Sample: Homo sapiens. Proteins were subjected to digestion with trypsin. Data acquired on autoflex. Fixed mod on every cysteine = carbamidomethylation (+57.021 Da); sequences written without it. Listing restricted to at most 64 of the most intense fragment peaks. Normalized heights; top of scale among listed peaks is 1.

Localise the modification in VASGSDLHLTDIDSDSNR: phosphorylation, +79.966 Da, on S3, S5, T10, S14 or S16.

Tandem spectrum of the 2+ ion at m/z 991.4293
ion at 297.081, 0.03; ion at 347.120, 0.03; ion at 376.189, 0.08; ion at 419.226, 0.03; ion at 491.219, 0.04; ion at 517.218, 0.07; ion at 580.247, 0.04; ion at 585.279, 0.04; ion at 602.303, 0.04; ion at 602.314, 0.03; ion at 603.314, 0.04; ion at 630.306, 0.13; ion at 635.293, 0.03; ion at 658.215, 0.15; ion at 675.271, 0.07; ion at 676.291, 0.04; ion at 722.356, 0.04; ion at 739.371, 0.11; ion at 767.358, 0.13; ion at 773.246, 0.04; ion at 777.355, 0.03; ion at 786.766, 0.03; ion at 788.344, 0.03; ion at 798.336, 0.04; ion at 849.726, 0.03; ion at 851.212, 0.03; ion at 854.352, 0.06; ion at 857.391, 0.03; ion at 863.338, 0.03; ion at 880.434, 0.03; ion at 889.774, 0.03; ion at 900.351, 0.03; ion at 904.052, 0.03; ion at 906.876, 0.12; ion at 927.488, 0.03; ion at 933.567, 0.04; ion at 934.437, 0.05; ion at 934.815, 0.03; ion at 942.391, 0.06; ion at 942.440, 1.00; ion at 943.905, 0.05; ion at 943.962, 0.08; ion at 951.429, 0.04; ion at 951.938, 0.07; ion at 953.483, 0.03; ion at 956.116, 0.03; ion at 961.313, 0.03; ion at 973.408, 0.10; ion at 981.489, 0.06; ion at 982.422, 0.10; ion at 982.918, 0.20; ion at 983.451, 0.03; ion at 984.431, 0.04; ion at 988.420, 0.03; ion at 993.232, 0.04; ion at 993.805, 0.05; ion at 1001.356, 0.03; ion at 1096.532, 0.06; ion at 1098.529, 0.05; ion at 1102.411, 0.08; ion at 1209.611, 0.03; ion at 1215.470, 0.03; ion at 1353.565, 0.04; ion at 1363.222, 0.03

Judged by y3 at 376.189 and y4 at 491.219, the fit is to S14 and not to S16. ion(s): y5 at 658.215, b10 at 981.489 and b11 at 1096.532 | fits: S14 | does not fit: T10. ion(s): b7 at 630.306, y5 at 658.215 and b8 at 767.358 | fits: S14 | does not fit: S5. Site assignment: S14 (VASGSDLHLTDIDS(+79.97)DSNR).

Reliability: 0.95
Fragment assignments:
347.120 int SGSD
376.189 y3
491.219 y4
517.218 b6
602.314 a7
630.306 b7
658.215 y5
675.271 y6-98
739.371 a8
767.358 b8
773.246 y6
788.344 y7-98
854.352 y15-17^2
857.391 y16-98^2
942.440 p-98^2
981.489 b10
982.422 p-18^2
982.918 p-17^2
1001.356 y8
1096.532 b11
1102.411 y9
1209.611 b12
1215.470 y10